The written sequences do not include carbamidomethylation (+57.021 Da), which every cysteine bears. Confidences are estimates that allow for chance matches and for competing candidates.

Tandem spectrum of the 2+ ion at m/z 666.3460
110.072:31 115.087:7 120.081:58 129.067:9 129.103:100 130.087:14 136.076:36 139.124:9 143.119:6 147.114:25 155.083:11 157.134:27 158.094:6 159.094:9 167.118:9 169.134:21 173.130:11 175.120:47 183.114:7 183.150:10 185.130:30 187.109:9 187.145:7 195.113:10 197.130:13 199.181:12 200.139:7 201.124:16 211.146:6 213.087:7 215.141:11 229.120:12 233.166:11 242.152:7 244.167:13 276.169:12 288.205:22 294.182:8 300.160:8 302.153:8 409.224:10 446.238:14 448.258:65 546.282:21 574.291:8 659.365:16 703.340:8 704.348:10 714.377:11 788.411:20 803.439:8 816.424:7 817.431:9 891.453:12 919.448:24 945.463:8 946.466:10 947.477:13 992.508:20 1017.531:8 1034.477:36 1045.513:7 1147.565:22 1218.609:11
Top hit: LALDMEIHAYR (confidence 0.99)
PTMs: none
Share of listed intensity explained: 34%
Cleavages seen: 9 of 10
Protein: Prelamin-A/C (LMNA, P02545)
Residues: 367-377
Taxon: Homo sapiens
Observed mass: 1330.677 Da
Order not shown by the fragments: A9-Y10
Explained peaks: 110.072 [Imm-H], 136.076 [Imm-Y], 157.134 [a2], 158.094 [y1-17], 167.118 [b2-18], 175.120 [y1], 185.130 [b2], 300.160 [ALD internal], 409.224 [y3], 546.282 [y4], 574.291 [y9^2], 659.365 [y5], 788.411 [y6], 919.448 [y7], 1034.477 [y8], 1147.565 [y9], 1218.609 [y10]

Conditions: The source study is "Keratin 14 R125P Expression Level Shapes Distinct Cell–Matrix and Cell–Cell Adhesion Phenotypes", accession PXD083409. Sample origin: Homo sapiens. Sample details: material: integrin adhesion complexes from keratinocytes; time: 72 h culture; extract: DTBP-crosslinked integrin adhesion complex isolation, in-gel trypsin digestion. Protease: trypsin. The data come from Q Exactive HF.